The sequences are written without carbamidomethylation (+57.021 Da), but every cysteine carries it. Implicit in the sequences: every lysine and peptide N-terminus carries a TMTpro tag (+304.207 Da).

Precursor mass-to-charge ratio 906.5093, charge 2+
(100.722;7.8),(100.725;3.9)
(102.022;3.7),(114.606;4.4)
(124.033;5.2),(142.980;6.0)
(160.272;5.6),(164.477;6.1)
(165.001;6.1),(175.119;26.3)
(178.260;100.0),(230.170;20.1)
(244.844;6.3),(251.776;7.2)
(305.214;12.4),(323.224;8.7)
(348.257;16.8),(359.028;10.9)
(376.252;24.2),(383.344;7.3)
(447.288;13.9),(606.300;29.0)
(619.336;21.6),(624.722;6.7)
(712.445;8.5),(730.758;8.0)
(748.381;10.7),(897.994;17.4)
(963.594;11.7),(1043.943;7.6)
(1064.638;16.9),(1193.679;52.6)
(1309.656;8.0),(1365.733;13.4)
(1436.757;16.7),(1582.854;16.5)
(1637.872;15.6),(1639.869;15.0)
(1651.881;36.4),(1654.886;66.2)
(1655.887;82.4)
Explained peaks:
175.119,y1
963.594,y6
1064.638,y7
1193.679,y8
1365.733,y10
1436.757,y11
376.252,b1
447.288,b2
619.336,b4
748.381,b5
1637.872,b11
348.257,a1
897.994,precursor-17^2+
305.214,cleaved tag
Top candidate: AAGDETGAKVER
Certainty: 0.99
Lower-ranked matches: none
Modifications: only the fixed ones
Chemical formula: C64[13C]14H132N18[15N]4O26
Theoretical neutral mass: 1811.0034 Da
Precursor mass error: +0.3 ppm
Intensity explained: 35%
Backbone bonds with an ion: 6 of 11
Observed mass: 1811.004 Da

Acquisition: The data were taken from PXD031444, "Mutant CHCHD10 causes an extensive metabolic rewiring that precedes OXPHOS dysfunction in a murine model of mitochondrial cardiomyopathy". The sample analysed here came from Mus musculus. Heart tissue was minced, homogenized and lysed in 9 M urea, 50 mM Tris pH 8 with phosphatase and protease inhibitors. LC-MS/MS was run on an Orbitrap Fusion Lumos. Sample details: material: heart. Digest: trypsin. Fragmentation was carried out by HCD, with Orbitrap Fusion Lumos as the instrument.